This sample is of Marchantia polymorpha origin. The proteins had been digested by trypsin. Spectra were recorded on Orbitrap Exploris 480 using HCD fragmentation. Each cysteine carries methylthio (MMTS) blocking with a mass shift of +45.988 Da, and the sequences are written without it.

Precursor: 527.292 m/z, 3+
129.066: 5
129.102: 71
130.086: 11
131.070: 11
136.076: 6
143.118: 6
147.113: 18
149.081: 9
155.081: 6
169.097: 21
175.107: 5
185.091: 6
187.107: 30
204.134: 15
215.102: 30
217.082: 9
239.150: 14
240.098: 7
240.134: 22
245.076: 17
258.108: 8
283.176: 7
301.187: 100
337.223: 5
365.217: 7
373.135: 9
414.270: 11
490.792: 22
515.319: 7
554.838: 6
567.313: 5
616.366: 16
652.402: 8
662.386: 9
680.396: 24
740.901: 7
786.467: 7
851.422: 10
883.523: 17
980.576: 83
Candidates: {"VDEQKPPGITTLPGK": "99%"}
Modifications: none; Molecular formula: C70H118N18O23; Monoisotopic mass: 1578.8617 Da; Bond coverage: 13 of 14; Precursor neutral mass: 1578.854 Da
Peaks accounted for: 147.113: y(1), 204.134: y(2), 301.187: y(3), 414.270: y(4), 515.319: y(5), 616.366: y(6), 786.467: y(8), 883.523: y(9), 980.576: y(10), 490.792: y(10)²⁺, 554.838: y(11)²⁺, 740.901: y(14)²⁺, 215.102: b(2), 851.422: b(8), 129.102: y(1)-H2O, 130.086: y(1)-NH3, 283.176: y(3)-H2O, 187.107: a(2), 155.081: int. PG, 217.082: int. DE-CO, 240.098: int. EQ-H2O, 245.076: int. DE, 258.108: int. EQ, 365.217: int. PPGI, 373.135: int. DEQ, 567.313: int. PPGITT